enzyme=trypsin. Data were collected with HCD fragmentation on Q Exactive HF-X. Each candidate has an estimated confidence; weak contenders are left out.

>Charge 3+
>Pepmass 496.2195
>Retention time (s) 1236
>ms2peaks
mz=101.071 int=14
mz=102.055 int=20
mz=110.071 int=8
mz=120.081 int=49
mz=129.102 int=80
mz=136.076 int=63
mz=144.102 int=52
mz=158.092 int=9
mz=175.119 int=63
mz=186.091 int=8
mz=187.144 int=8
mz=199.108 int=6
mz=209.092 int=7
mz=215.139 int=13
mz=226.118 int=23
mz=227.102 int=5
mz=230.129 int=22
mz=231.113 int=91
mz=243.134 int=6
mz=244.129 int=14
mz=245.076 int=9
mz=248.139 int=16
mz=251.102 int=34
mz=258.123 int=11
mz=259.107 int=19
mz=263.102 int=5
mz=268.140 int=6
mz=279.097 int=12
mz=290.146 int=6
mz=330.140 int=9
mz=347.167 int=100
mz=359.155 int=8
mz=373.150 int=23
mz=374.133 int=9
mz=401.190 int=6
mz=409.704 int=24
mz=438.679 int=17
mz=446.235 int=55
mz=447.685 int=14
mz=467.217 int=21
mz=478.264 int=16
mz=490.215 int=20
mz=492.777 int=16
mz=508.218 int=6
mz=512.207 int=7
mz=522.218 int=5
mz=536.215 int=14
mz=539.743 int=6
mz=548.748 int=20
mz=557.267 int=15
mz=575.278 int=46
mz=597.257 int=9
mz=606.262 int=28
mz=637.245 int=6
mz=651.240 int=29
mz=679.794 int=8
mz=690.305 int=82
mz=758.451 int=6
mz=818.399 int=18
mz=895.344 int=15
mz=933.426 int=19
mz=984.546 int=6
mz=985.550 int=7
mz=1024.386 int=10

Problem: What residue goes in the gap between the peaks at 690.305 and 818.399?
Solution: The residue matching the gap of 128.094 is lysine (K), residue mass 128.095.

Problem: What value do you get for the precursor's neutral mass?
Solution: Mass (neutral) 1485.637 Da, computed as (m/z − 1.00728) × 3.

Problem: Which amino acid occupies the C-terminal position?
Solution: Arginine, i.e. R.

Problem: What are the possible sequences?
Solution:
  QFDYDKDEVGDR, probability 0.99

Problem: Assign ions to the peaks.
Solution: 175.119 = y1, 290.146 = y2, 347.167 = y3, 446.235 = y4, 575.278 = y5, 690.305 = y6, 818.399 = y7, 409.704 = y7++, 933.426 = y8, 467.217 = y8++, 548.748 = y9++, 606.262 = y10++, 679.794 = y11++, 158.092 = y1-NH3, 330.140 = y3-NH3, 557.267 = y5-H2O, 401.190 = y7-NH3++, 539.743 = y9-H2O++, 597.257 = y10-H2O++, 258.123 = b2-H2O, 259.107 = b2-NH3, 373.150 = b3-H2O, 374.133 = b3-NH3, 536.215 = b4-H2O, 651.240 = b5-H2O, 895.344 = b7-NH3, 447.685 = b7-H2O++, 1024.386 = b8-NH3, 512.207 = b8-H2O++, 101.071 = a1, 248.139 = a2, 490.215 = precursor-H2O+++, 244.129 = int. DK, 245.076 = int. DE, 251.102 = int. DY-CO, 263.102 = int. FD, 279.097 = int. DY, 359.155 = int. DKD, 522.218 = int. DYDK, 102.055 = imm(E), 120.081 = imm(F), 136.076 = imm(Y)